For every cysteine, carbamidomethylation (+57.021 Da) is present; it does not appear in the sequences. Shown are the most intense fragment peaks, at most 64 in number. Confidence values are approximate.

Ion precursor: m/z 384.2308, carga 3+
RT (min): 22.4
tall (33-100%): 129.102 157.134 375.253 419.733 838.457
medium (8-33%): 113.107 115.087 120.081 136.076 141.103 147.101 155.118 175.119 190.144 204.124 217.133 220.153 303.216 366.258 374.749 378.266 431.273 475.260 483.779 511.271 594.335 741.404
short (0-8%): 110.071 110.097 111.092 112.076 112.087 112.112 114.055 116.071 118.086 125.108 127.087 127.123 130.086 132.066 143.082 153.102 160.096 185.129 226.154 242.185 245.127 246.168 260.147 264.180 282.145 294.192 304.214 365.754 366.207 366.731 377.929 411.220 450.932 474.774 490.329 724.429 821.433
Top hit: AIKPFYQKR
Estimated probability: 0.99
Molecular formula: C55H87N15O12
Error: +4.1 ppm
Share of listed intensity explained: 48%
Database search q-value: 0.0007
Source protein: PHD and RING finger domain-containing protein 1 (PHRF1, Q9P1Y6)
Organism: Homo sapiens
Neutral mass: 1149.671 Da
Residues whose order the peaks leave open: A1-I2
What each peak is:
mz,ion
175.119,y1 +R
303.216,y2 +K
431.273,y3 +Q
594.335,y4 +Y
741.404,y5 +F
838.457,y6 +P
419.733,y6++
483.779,y7++ +K
185.129,b2 +AI
821.433,y6-NH3
411.220,y6-NH3++
157.134,a2
217.133,internal PF-CO
226.154,internal KP
242.185,internal IK
245.127,internal PF
112.087,immonium R-NH3
120.081,immonium F
136.076,immonium Y

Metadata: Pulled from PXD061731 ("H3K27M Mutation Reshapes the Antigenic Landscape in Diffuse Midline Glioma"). This one is from Homo sapiens. Note that the peptides were measured with no protease digestion. Fragmentation by HCD; spectra measured on Orbitrap Exploris 480.